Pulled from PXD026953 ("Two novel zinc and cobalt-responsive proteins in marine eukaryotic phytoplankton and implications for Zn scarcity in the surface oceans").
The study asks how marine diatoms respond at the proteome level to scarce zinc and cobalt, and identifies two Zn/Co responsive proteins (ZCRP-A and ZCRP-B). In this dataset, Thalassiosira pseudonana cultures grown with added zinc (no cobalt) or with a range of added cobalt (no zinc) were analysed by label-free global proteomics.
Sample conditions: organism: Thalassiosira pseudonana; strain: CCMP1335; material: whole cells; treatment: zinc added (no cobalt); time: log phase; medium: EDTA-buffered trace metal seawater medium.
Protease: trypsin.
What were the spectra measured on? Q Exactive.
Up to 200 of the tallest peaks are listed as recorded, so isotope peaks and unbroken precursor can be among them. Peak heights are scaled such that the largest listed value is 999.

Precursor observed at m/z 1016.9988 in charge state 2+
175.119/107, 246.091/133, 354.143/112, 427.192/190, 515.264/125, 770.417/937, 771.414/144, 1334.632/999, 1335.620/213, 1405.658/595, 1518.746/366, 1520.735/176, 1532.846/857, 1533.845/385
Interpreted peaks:
y1: 175.119
int. MN: 246.091
b5: 515.264
y7: 770.417
y7 M+1: 771.414
y12: 1334.632
y13: 1405.658
y14: 1518.746
Peptide call: AVMNVLAGFNMDPEAVAQR, probable, 90%
Formula: C87H141N25O27S2; Calculated monoisotopic mass: 2031.9870 Da; Intensity explained: 64%; Protein match: Acetyl-coa carboxylase (ACC, B5YMF5); Order taken from the database: A1-V5, G8-D12, P13-Q18